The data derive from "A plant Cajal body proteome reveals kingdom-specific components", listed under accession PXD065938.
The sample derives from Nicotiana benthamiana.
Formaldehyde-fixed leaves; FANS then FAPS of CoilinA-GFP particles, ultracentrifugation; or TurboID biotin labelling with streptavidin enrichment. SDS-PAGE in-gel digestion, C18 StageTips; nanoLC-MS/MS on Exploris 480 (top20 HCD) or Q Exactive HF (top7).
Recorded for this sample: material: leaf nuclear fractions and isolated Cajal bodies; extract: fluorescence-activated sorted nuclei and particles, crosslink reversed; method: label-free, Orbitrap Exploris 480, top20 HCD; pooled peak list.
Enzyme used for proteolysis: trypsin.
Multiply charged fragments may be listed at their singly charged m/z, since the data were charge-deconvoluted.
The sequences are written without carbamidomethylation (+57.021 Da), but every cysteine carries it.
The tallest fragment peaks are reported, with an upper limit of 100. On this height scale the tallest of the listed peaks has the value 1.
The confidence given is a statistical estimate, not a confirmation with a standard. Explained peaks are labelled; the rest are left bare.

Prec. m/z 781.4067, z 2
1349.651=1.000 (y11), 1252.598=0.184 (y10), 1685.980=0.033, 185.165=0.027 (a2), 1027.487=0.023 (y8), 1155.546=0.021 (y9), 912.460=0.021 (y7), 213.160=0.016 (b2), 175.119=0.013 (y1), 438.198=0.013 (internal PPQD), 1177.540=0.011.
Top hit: VLPPQDCYISTLR, probability 0.99
PTMs: only the fixed ones
Explained intensity: 97%
Cleavages seen: 6 of 12
Residues whose order the peaks leave open: V1-L2, C7-L12